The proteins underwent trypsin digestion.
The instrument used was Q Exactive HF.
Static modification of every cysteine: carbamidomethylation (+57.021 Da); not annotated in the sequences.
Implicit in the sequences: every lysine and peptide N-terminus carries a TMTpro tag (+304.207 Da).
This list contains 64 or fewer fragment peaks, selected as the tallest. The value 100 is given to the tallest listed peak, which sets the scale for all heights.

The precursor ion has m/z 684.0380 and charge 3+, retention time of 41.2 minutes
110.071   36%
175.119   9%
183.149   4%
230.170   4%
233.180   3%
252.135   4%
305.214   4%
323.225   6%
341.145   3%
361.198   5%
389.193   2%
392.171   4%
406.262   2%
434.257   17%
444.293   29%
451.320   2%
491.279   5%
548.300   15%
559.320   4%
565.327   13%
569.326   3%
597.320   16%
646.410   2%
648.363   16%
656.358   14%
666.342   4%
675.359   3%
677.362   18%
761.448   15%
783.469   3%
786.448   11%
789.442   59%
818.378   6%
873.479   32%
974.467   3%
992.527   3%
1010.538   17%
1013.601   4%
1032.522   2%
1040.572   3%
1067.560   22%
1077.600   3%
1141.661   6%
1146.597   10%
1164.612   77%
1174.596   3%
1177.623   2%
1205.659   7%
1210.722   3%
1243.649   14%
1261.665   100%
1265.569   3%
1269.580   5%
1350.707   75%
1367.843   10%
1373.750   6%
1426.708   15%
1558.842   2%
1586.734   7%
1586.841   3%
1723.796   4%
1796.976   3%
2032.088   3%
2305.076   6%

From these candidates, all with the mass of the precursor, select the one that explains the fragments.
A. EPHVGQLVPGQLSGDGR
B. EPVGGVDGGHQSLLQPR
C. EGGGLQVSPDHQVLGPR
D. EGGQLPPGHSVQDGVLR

The answer is D, EGGQLPPGHSVQDGVLR. The matched b and y ions number 2 for A, 2 for B, 4 for C and 15 for D.

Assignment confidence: 99%
Labelled peaks: 110.07 H immonium; 175.12 y1; 252.14 internal PPG; 305.21 whole tag; 389.19 internal PPGH; 406.26 a1; 434.26 b1; 444.29 y4; 491.28 b2; 548.30 b3; 559.32 y5; 761.45 a5; 786.45 y7; 789.44 b5; 873.48 y8; 992.53 y9-H2O; 1010.54 y9; 1040.57 b8; 1067.56 y10; 1146.60 y11-H2O; 1164.61 y11; 1177.62 b9; 1243.65 y12-H2O; 1261.67 y12